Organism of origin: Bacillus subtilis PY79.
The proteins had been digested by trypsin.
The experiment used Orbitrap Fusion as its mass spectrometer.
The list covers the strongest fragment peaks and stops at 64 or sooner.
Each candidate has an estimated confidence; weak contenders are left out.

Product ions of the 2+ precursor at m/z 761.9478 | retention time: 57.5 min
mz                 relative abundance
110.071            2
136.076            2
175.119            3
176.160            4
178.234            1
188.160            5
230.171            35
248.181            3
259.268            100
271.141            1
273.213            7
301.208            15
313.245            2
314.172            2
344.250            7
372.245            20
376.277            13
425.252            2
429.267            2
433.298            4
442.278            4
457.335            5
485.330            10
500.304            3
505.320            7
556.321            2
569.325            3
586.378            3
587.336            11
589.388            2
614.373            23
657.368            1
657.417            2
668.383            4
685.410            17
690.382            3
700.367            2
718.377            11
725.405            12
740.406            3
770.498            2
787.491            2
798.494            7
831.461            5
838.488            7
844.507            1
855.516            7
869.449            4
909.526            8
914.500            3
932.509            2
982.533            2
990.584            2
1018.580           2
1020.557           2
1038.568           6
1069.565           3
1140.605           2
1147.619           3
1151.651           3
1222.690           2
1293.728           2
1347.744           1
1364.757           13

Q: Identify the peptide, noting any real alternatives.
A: (tmt)-AAIEALGYEK(tmt) (0.99)

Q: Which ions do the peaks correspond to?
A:
- immonium Y, 136.076
- cleaved tag, 230.171
- a1, 273.213
- b1, 301.208
- internal-AIE, 314.172
- a2, 344.250
- b2, 372.245
- y1, 376.277
- a3, 457.335
- b3, 485.330
- y2, 505.320
- a4, 586.378
- b4, 614.373
- a5, 657.417
- y3, 668.383
- b5, 685.410
- y4, 725.405
- a6, 770.498
- b6, 798.494
- y5, 838.488
- b7, 855.516
- y6, 909.526
- a8, 990.584
- b8, 1018.580
- y7-H2O, 1020.557
- y7, 1038.568
- b9, 1147.619
- y8, 1151.651
- y9, 1222.690

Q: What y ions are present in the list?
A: y1, y2, y3, y4, y5, y6, y7, y8 and y9.

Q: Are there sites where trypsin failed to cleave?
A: No missed sites.